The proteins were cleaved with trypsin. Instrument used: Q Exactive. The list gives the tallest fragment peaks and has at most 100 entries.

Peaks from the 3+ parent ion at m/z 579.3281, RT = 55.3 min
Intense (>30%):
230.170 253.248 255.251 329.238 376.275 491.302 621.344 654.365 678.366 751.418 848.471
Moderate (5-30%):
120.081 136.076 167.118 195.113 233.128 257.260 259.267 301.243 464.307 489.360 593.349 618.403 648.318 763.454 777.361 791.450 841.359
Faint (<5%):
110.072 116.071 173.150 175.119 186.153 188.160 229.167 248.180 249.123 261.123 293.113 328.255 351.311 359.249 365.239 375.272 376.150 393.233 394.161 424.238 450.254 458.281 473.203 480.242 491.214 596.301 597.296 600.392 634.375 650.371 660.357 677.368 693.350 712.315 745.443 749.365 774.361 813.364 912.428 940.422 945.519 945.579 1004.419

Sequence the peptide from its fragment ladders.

The precursor at m/z 579.3281 with charge 3+ has a neutral mass of 1734.962 Da.

For the y series, read from the C-terminus and start from water plus a proton (19.018):
y1 376.275: +357.257 = K(+229.16)
y2 491.302: +115.027 = D
y3 654.365: +163.063 = Y
y4 751.418: +97.053 = P
y5 848.471: +97.053 = P
y6 945.519: +97.048 = P
Delta (MH+ - last y): 790.45 = a gap, left open

The b ladder begins at 1.007 (a proton) and is read from the N-terminus:
b1 329.238: +328.231 = V with the terminal +229.16
b3 621.344: +292.106 = a gap consistent with E + Y
b4 678.366: +57.022 = G
b5 791.450: +113.084 = L/I

That gives [TMT6plex]-V<gap 292.106>GLPPPYDK[TMT6plex]; these steps do not settle the rest. Read L as L or I.

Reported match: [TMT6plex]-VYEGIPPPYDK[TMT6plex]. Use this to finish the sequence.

The gap of 292.106 is YE, calculated 292.106.
The whole peptide comes to 1734.960 Da, against 1734.962 measured.

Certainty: confident, 99%
Fragment matches: imm Y 136.076, int. PP-CO 167.118, int. PP 195.113, tag ion 230.170, int. PY-CO 233.128, int. PY 261.123, int. YE 293.113, a1 301.243, b1 329.238, y1-NH3 359.249, int. PYD 376.150, y1 376.275, a2 464.307, int. PPYD 473.203, y2 491.302, a3 593.349, b3 621.344, a4 650.371, y3 654.365, b4-H2O 660.357, b4 678.366, y4 751.418, a5 763.454, b5 791.450, y5 848.471, y6 945.519
Probably mixed in: [TMT6plex]-YGM[Oxidation]DEYLEIK[TMT6plex], 3+, precursor 578.97. Ions: b2 450.254, y2 489.360, y3 618.403, b4 712.315, b5 841.359, b6 1004.419